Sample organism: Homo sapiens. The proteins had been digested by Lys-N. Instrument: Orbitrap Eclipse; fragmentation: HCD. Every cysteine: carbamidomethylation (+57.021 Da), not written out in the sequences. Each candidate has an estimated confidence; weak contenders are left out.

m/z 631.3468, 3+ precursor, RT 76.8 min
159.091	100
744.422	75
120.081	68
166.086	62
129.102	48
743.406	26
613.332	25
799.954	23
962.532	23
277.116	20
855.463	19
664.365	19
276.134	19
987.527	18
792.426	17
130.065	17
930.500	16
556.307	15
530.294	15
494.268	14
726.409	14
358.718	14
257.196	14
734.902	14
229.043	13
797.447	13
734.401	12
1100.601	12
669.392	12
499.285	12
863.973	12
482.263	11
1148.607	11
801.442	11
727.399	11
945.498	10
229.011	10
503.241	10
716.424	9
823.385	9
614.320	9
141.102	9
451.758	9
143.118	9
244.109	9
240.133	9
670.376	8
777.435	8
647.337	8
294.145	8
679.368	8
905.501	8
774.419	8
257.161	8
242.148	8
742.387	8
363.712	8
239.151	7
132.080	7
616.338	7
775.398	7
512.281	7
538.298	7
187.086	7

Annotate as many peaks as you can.
166.086	y1 +F
294.145	y2 +Q
664.365	y5 +KEL
792.426	y6 +Q
905.501	y7 +I
962.532	y8 +G
1148.607	y9 +W
257.196	b2 +KK
129.102	b2^2
530.294	b5 +SAD
744.422	b7 +TL
930.500	b8 +W
987.527	b9 +G
494.268	b9^2
1100.601	b10 +I
743.406	b13^2 +QKE
799.954	b14^2 +L
863.973	b15^2 +Q
276.134	y2-H2O
277.116	y2-NH3
647.337	y5-NH3
774.419	y6-H2O
775.398	y6-NH3
945.498	y8-NH3
512.281	b5-H2O
613.332	b6-H2O
614.320	b6-NH3
726.409	b7-H2O
727.399	b7-NH3
363.712	b7-H2O^2
670.376	b12-NH3^2
734.401	b13-H2O^2
734.902	b13-NH3^2
855.463	b15-NH3^2
716.424	a7
242.148	internal IQ
244.109	internal WG
257.161	internal QK
499.285	internal IQKE
120.081	imm. F
159.091	imm. W

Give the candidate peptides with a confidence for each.
KKSADTLWGIQKELQF
Estimated confidence: 0.99
Not ruled out: none found

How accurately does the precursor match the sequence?
Theoretical m/z = 631.3474, thus error = -0.9 ppm.

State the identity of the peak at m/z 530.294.
The ion observed at m/z 530.294 is b5. It represents the first 5 residues (KKSAD), charge 1+.